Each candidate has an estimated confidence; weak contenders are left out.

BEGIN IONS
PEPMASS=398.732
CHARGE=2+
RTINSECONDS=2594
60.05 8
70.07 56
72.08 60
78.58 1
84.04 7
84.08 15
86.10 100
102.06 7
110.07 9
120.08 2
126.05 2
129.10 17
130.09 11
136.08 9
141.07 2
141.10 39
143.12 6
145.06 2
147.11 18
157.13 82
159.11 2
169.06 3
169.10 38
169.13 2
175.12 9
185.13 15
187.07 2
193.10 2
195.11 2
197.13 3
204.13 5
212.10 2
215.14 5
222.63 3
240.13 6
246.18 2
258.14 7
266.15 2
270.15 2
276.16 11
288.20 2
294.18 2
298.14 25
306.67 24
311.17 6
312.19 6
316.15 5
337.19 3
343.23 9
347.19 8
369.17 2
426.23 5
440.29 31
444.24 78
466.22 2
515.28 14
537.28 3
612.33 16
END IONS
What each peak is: 70.07 [Imm-P], 84.04 [Imm-E-H2O], 84.08 [Imm-K-NH3], 86.10 [Imm-L/I], 102.06 [Imm-E], 129.10 [y(1)-H2O], 130.09 [y(1)-NH3], 141.10 [int(PA-CO)], 147.11 [y(1)], 157.13 [a(2)], 169.10 [int(PA)], 185.13 [b(2)], 222.63 [y(4)(2+)], 240.13 [int(APA)], 258.14 [y(5)(2+)], 266.15 [int(PAP)], 276.16 [y(2)], 298.14 [int(PAE)], 306.67 [y(6)(2+)], 337.19 [int(PAPA)], 347.19 [y(3)], 369.17 [int(APAE)], 426.23 [y(4)-H2O], 444.24 [y(4)], 515.28 [y(5)], 612.33 [y(6)]
Sequence: ALPAPAEK [99%]
Mods: none
Formula: C36H61N9O11
Monoisotopic mass: 795.4491 Da
Backbone bonds with an ion: 6 of 7
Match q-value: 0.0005
From protein: Rhodanese domain-containing protein (LOC100784482, I1MKL0)
Protein positions: 368-375
Taxon: Glycine max
Observed mass: 795.449 Da

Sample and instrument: Sampled organism(s): Glycine max. The proteins underwent trypsin digestion. Acquired on Q Exactive HF.